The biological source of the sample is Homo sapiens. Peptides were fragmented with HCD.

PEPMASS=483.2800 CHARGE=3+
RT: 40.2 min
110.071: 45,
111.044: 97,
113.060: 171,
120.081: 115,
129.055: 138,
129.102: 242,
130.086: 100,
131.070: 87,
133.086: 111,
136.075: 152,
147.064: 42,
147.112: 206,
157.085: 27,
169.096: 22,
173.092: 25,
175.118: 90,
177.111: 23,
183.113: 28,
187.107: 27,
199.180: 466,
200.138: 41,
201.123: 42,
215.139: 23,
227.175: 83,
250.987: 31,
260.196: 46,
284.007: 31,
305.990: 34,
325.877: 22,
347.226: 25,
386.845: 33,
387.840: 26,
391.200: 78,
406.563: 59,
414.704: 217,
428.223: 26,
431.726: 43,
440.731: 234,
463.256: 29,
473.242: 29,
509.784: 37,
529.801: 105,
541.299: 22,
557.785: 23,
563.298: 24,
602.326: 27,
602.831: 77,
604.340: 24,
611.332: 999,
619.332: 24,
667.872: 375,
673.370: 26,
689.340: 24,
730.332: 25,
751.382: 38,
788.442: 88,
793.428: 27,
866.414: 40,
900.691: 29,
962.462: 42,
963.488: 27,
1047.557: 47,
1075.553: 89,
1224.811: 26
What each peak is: 147.11: y1 +K, 260.20: y2 +L, 347.23: y3 +S, 788.44: y8, 529.80: y10 2+ +NR, 611.33: y11 2+ +Y, 667.87: y12 2+ +L, 227.18: b2 +LL, 129.10: y1-H2O, 130.09: y1-NH3, 602.33: y11-H2O 2+, 199.18: a2, 169.10: VS-H2O internal, 183.11: TV-H2O internal, 187.11: VS internal, 201.12: TV internal, 136.08: imm. Y
Leading candidate: LLYNRPGTVSSLK (0.90)
Modified residues: none | Elemental formula: C65H110N18O19 | Backbone bonds with an ion: 7 of 12